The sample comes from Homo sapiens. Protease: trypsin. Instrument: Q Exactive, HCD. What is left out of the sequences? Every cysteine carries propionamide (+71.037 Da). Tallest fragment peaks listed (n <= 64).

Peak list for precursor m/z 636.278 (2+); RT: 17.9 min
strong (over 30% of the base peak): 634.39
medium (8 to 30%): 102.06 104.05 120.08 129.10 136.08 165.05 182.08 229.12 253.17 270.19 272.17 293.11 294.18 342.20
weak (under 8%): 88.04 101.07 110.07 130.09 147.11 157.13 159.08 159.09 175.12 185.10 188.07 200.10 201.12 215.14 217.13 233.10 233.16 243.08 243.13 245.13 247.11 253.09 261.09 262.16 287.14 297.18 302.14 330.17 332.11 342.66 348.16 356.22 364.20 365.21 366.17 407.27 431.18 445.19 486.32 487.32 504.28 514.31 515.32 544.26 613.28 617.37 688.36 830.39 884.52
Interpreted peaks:
182.08  y1 +Y
243.13  b2 +LE
330.17  b3 +S
445.19  b4 +D
544.26  b5 +V
830.39  b8 +SAQ
293.11  y2-H2O
613.28  b6-H2O
215.14  a2
88.04  immonium D
101.07  immonium Q
102.06  immonium E
104.05  immonium M
136.08  immonium Y
Top candidate: LESDVSAQMEY - probable
Mods: none
Monoisotopic mass: 1270.5387 Da
Share of listed intensity explained: 23%
Neutral mass: 1270.541 Da
Specificity: one end was not made by the enzyme
Order not shown by the fragments: L1-E2, S6-Q8, M9-E10